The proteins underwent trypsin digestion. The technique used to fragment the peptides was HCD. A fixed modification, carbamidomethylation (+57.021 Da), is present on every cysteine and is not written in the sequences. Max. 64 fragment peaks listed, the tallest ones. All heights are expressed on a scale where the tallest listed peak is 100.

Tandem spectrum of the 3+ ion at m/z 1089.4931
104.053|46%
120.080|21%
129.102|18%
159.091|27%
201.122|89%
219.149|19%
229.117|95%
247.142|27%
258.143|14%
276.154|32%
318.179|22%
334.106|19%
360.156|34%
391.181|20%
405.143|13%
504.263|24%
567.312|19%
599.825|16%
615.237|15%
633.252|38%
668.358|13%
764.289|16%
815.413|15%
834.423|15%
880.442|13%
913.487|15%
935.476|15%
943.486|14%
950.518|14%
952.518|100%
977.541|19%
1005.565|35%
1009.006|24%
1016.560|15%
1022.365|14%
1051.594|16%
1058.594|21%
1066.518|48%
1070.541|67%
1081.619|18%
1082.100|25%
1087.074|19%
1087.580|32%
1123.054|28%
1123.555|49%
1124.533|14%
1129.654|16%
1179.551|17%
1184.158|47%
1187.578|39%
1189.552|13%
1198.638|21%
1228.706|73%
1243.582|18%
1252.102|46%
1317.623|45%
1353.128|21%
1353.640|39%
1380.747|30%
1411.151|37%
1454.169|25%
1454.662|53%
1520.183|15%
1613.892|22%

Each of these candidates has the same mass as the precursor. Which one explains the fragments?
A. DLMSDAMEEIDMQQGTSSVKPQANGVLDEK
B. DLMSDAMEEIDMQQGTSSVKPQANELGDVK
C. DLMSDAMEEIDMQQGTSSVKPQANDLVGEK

A, DLMSDAMEEIDMQQGTSSVKPQANGVLDEK.

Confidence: confident
Fragment matches: 276.154 y2 | 391.181 y3 | 504.263 y4 | 1070.541 y10 | 1198.638 y11 | 599.825 y11++ | 815.413 y16++ | 943.486 y18++ | 1009.006 y19++ | 1066.518 y20++ | 1123.054 y21++ | 1187.578 y22++ | 1252.102 y23++ | 1317.623 y24++ | 1353.128 y25++ | 1454.169 y27++ | 229.117 b2 | 360.156 b3 | 633.252 b6 | 764.289 b7 | 1022.365 b9 | 129.102 y1-H2O | 258.143 y2-H2O | 1243.582 y23-NH3++ | 615.237 b6-H2O | 201.122 a2 | 334.106 MSD internal | 405.143 MSDA internal | 104.053 Imm-M | 1123.555 y21++ 13C | 1353.640 y25++ 13C | 1454.662 y27++ 13C